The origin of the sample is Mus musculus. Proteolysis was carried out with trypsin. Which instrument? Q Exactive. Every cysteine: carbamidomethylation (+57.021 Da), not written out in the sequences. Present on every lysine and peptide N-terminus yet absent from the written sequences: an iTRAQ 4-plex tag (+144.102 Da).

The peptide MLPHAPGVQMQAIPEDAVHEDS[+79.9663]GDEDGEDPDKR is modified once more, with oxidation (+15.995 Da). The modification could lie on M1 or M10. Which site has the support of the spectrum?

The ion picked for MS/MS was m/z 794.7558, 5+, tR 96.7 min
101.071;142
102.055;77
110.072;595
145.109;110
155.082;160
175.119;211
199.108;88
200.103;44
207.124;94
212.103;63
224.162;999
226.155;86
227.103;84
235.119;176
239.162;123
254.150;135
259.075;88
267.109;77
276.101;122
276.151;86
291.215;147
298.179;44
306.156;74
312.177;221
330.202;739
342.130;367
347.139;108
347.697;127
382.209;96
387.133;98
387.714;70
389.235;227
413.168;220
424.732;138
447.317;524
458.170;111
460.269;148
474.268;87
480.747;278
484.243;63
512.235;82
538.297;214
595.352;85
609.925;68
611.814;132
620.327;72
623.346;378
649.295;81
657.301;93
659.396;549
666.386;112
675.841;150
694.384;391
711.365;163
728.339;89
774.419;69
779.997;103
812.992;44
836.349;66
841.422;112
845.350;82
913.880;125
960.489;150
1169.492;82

A modification at M10 accounts for b2 at 389.235, b4 at 623.346 and b5 at 694.384, whereas one at M1 does not. The position is M10, as in MLPHAPGVQM[+15.9949]QAIPEDAVHEDS[+79.9663]GDEDGEDPDKR.

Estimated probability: 0.99
Interpreted peaks:
101.071: immonium Q
102.055: immonium E
110.072: immonium H
145.109: tag ion
155.082: int. PG
175.119: y1
199.108: int. PE-CO
200.103: int. QA
207.124: int. PH-CO
224.162: y2^2
227.103: int. PE
235.119: int. PH
254.150: int. PGV
267.109: int. HE
276.101: int. QM[+15.9949]
276.151: b1
306.156: int. PHA
312.177: b4^2
330.202: y4^2
342.130: int. PED
347.139: int. M[+15.9949]QA
347.697: b5^2
382.209: int. PGVQ
387.714: y5^2
389.235: b2
413.168: int. PEDA
424.732: b7^2
447.317: y2
474.268: b8^2
480.747: y7^2
512.235: int. PEDAV
538.297: b9^2
595.352: a4
611.814: b10^2
623.346: b4
649.295: int. PEDAVH
657.301: int. PGVQM[+15.9949]Q
659.396: y4
666.386: a5
675.841: b11^2
694.384: b5
711.365: b12^2
774.419: y5
845.350: y14-H3PO4^2
913.880: y15-H3PO4^2
960.489: y7
1169.492: y20-H3PO4^2